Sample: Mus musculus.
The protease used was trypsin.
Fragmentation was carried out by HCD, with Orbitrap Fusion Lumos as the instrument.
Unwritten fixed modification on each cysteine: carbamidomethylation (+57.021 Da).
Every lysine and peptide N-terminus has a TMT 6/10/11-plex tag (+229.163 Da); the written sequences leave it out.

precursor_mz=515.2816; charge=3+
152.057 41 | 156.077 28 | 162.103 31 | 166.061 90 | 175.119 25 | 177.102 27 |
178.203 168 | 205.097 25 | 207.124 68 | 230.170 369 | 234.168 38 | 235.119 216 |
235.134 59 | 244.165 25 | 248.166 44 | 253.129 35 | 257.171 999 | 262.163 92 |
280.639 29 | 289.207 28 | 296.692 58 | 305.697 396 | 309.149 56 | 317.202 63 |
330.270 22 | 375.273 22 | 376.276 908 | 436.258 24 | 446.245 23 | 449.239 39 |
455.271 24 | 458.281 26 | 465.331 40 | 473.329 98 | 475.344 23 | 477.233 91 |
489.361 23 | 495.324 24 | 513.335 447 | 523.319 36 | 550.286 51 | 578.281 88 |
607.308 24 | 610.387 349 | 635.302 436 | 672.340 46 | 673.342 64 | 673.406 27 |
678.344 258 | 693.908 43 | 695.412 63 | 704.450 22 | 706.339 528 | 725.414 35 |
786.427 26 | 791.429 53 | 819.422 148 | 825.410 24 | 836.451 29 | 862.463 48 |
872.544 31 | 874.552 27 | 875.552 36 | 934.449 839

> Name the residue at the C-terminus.
Lysine, symbol K.

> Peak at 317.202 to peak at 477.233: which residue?
The gap equals 160.031 and corresponds to cysteine (C) with carbamidomethylation, which has a residue mass of 160.031.

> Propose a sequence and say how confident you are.
SCTGALDPHK, 99%

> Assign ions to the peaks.
376.276,y1
513.335,y2
257.171,y2 2+
610.387,y3
305.697,y3 2+
725.414,y4
455.271,y6 2+
317.202,b1
477.233,b2
578.281,b3
635.302,b4
706.339,b5
819.422,b6
934.449,b7
495.324,y2-H2O
289.207,a1
449.239,a2
550.286,a3
607.308,a4
678.344,a5
791.429,a6
207.124,int PH-CO
235.119,int PH
230.170,whole tag

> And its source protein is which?
tRNA (adenine(58)-N(1))-methyltransferase non-catalytic subunit TRM6 (Trmt6, Q8CE96), residues 472 to 481.